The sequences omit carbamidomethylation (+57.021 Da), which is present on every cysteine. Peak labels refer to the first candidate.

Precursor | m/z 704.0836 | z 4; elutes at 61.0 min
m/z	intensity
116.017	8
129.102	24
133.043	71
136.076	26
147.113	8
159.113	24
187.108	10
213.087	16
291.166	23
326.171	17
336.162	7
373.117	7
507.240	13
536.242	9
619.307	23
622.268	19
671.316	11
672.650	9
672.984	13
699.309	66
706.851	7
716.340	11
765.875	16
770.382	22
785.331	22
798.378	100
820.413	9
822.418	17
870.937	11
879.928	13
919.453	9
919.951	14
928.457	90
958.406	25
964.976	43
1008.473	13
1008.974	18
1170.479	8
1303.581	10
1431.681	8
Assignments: 798.378 = b6, 928.457 = y16^2+, 133.043 = imm(C(cam)), 699.309 = b5, 136.076 = imm(Y), 958.406 = b7, 129.102 = y1-18, 291.166 = y3, 619.307 = y16^3+, 770.382 = a6, 785.331 = y7, 622.268 = y6, 1008.974 = y17^2+ iso1, 326.171 = int(PDL), 822.418 = y14^2+, 213.087 = int(PD), 765.875 = y13^2+, 919.951 = y16-17^2+, 672.984 = y17^3+ iso1, 879.928 = y15^2+, 1008.473 = y17^2+, 507.240 = y5, 716.340 = y12^2+, 671.316 = a5, 1303.581 = y11, 536.242 = b4, 672.650 = y17^3+, 919.453 = y16-18^2+, 1170.479 = b9, 147.113 = y1, 1431.681 = y12, 373.117 = int(CPD)
Peptide call: ERYSYVCPDLVKEFNKYDTDGSK (confident)
Calculated monoisotopic mass: 2812.3014 Da
Precursor mass error: +1.4 ppm
Cleavages seen: 14 of 22
Species: Homo sapiens

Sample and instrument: organism=Homo sapiens. Sample conditions: extract: whole proteome; method: triplex SILAC (light/medium/heavy), basic reversed-phase fractionation, Q Exactive; silac mix: light DMSO, medium lenalidomide 1 uM, heavy lenalidomide 10 uM; fraction: 08. Peptides were generated by digestion with trypsin. Method used for fragmentation: HCD.